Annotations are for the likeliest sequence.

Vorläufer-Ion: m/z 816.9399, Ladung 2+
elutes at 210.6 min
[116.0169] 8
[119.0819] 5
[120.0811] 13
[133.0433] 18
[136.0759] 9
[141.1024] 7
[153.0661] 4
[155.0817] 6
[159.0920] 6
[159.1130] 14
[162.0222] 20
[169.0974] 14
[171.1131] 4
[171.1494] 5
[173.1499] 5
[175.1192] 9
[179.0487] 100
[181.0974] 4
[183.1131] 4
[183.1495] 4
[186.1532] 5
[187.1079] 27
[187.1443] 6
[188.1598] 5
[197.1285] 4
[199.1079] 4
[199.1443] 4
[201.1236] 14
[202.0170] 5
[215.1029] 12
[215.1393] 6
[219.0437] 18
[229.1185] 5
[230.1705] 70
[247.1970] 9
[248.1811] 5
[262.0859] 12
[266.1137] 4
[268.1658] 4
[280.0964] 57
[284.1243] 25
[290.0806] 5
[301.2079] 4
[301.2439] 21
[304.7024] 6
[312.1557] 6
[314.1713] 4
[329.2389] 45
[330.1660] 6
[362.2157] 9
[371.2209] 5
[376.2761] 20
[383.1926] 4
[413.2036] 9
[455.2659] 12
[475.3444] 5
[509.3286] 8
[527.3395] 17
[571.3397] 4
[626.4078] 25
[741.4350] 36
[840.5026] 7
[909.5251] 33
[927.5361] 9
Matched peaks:
* 133.0433 = Imm-C(cam)
* 159.1130 = int(VS-CO)
* 169.0974 = int(VS-H2O)
* 171.1131 = int(PT-CO)
* 171.1494 = int(VV-CO)
* 179.0487 = y1
* 181.0974 = int(PT-H2O)
* 183.1131 = int(TV-H2O)
* 187.1079 = int(VS)
* 187.1443 = int(LT-CO)
* 197.1285 = int(LT-H2O)
* 199.1079 = int(PT)
* 199.1443 = int(VV)
* 201.1236 = int(TV)
* 215.1029 = int(VD)
* 215.1393 = int(LT)
* 229.1185 = int(DL)
* 230.1705 = whole tag
* 262.0859 = y2-H2O
* 280.0964 = y2
* 301.2439 = a1
* 312.1557 = int(DLT-H2O)
* 314.1713 = int(VDV)
* 329.2389 = b1
* 330.1660 = int(DLT)
* 413.2036 = int(PTVD)
* 509.3286 = b3-H2O
* 527.3395 = b3
* 626.4078 = b4
* 741.4350 = b5
* 840.5026 = b6
* 909.5251 = b7-H2O
* 927.5361 = b7
Proposed peptide: [TMT6plex]-VPTVDVSVVDLTC[Carbamidomethyl] - high
Calculated mass: 1631.8643 Da | Intensity explained: 71% | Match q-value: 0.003 | Protein match: Glyceraldehyde 3-phosphate dehydrogenase NAD(P) binding domain-containing protein (EMIHUDRAFT_421124, R1F431) | Protein positions: 229-241 | Order not shown by the fragments: P2-T3, V8-L11

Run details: The origin of the sample is Emiliania huxleyi. Protein digestion was performed with trypsin. These are HCD spectra acquired on Q Exactive HF.